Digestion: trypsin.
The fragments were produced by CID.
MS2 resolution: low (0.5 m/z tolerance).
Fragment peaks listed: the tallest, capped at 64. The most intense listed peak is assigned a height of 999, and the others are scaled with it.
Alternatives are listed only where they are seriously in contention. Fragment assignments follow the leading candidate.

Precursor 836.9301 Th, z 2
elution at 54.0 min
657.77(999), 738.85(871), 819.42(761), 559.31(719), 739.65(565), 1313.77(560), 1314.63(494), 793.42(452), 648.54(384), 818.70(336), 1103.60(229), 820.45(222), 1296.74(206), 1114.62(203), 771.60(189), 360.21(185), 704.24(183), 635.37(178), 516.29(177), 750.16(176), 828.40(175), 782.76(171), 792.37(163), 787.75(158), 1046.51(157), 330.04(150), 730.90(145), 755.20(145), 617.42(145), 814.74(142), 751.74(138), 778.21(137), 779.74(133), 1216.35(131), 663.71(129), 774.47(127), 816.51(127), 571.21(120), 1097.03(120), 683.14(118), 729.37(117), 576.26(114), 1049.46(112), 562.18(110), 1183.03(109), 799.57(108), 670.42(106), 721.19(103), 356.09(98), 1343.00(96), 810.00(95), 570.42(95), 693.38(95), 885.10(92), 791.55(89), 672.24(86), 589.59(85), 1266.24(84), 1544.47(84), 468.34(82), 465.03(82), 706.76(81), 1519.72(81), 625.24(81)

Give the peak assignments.
559.31 [y5], 816.51 [y7], 1046.51 [y9], 1103.60 [y10], 1313.77 [y12], 657.77 [y12++], 738.85 [y13++], 360.21 [b3], 570.42 [b5], 1114.62 [b10], 648.54 [y12-H2O++], 1314.63 [y12 13C]

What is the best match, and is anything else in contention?
PVYPIGTEKEPNNSK - 0.99

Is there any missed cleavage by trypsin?
Yes, 1; the enzyme did not cut after K9.

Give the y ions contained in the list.
y5, y7, y9, y10, y12 and y13.

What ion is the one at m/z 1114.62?
Identity of m/z 1114.62: b10 - the first 10 residues (PVYPIGTEKE), charge 1+.

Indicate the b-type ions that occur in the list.
b3, b5 and b10.